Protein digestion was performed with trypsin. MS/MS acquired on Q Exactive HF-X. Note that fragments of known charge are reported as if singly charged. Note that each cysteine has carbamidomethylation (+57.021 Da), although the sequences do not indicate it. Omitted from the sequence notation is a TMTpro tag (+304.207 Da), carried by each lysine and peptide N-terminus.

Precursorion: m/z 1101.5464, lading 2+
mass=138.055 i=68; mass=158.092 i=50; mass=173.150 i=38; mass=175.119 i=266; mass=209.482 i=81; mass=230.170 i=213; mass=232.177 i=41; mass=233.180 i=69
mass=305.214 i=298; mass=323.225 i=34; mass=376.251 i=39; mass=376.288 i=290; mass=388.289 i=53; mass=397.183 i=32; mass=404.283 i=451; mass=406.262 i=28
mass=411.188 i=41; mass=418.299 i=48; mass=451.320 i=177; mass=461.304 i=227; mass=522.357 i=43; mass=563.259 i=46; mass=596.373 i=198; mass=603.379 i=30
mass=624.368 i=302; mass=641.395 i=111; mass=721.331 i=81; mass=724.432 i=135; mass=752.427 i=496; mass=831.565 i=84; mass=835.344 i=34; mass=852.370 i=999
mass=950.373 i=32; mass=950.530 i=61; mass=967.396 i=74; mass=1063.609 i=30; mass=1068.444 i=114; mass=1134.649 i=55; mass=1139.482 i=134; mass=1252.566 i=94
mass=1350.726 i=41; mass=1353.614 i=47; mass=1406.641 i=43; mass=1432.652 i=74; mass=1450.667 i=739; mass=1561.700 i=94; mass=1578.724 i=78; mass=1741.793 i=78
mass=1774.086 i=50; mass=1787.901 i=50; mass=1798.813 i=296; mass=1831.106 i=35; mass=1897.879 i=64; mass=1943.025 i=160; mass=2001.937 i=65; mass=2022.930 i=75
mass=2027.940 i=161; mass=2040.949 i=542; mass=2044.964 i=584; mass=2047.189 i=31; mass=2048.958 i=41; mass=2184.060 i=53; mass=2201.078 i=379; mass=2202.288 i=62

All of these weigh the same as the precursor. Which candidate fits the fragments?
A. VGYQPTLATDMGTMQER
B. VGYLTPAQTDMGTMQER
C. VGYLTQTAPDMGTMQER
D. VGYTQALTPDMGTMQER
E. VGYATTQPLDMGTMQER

(A)
b and y ions that find a matching peak: 21 for A, 15 for B, 13 for C, 13 for D and 14 for E.

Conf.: firm, 99%
Assigned peaks:
852.370,y7
1450.667,y13
752.427,b4
404.283,b1
624.368,b3
305.214,cleaved tag
1798.813,y16
376.288,a1
175.119,y1
461.304,b2
596.373,a3
724.432,a4
1139.482,y10
1068.444,y9
1561.700,y14-NH3
1252.566,y11
721.331,y6
1578.724,y14
1741.793,y15
967.396,y8
1432.652,y13-H2O
950.530,b6
1134.649,b8
158.092,y1-NH3
1353.614,y12
563.259,y4
1350.726,b10
835.344,y7-NH3
950.373,y8-NH3
1063.609,b7